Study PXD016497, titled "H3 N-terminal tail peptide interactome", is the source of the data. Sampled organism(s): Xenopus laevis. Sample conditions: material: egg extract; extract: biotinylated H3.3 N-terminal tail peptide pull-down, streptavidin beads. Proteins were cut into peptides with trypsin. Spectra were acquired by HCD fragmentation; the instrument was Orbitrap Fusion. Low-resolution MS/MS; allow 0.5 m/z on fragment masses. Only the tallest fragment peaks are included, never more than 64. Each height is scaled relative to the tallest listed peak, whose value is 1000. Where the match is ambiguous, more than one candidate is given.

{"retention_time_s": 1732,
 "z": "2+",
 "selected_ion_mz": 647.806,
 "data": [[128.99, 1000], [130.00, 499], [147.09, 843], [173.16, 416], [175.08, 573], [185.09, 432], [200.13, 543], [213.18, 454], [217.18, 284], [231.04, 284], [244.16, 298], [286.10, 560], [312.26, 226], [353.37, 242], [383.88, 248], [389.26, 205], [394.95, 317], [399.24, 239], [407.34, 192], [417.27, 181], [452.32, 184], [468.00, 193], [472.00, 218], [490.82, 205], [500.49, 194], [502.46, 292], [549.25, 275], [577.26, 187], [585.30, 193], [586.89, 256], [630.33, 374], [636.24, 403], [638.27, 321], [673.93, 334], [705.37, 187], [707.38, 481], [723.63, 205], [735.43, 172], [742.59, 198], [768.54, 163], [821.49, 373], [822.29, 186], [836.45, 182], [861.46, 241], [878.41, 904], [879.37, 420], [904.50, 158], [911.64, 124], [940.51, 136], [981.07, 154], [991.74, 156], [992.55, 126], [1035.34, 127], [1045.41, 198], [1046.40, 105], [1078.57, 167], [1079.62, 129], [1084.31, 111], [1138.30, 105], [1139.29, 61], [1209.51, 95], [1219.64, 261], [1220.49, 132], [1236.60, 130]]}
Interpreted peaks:
* 175.08 = y1 +R
* 549.25 = y5
* 636.24 = y6 +S
* 707.38 = y7 +A
* 821.49 = y8 +N
* 878.41 = y9 +G
* 1078.57 = y11 +SL
* 217.18 = b2 +DT
* 417.27 = b4 +SL
* 286.10 = b3-H2O
* 399.24 = b4-H2O
* 389.26 = a4
* 879.37 = y9 iso1
* 1079.62 = y11 iso1
Leading candidate: DTSLGNASSGMVR (confidence 0.99)
Modified residues: none
Monoisotopic mass: 1293.5983 Da
Bonds covered: 7 of 12
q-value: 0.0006
Residues whose order the peaks leave open: D1-T2, S3-L4, S9-V12